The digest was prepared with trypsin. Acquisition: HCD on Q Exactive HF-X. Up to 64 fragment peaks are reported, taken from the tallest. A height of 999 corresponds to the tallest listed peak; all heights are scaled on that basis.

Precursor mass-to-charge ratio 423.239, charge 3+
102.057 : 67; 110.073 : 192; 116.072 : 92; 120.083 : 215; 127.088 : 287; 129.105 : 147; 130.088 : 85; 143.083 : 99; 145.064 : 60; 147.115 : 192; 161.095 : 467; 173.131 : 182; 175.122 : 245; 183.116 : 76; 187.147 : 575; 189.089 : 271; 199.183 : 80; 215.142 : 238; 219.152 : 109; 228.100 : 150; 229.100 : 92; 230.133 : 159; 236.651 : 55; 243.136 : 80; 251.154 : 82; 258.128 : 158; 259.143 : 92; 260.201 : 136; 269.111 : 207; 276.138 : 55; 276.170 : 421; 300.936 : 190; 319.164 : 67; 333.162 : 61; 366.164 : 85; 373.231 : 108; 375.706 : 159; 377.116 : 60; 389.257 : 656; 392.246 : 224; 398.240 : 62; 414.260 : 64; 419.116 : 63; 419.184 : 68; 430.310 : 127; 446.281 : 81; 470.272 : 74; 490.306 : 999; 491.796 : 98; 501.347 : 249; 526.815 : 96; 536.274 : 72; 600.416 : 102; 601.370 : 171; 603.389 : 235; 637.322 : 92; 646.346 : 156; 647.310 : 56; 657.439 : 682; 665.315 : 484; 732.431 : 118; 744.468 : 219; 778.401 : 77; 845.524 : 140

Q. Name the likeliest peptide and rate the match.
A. GPMHLEITLTR (99%)

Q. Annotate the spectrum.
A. 102.06 immonium E, 110.07 immonium H, 127.09 a2, 175.12 y1, 236.65 y4-H2O^2, 258.13 a3, 259.14 y2-NH3, 276.17 y2, 333.16 b6^2, 366.16 int PMH, 389.26 y3, 414.26 y7-H2O^2, 490.31 y4, 491.80 y8^2, 536.27 b5, 603.39 y5, 637.32 a6, 647.31 b6-H2O, 665.32 b6, 732.43 y6, 778.40 b7, 845.52 y7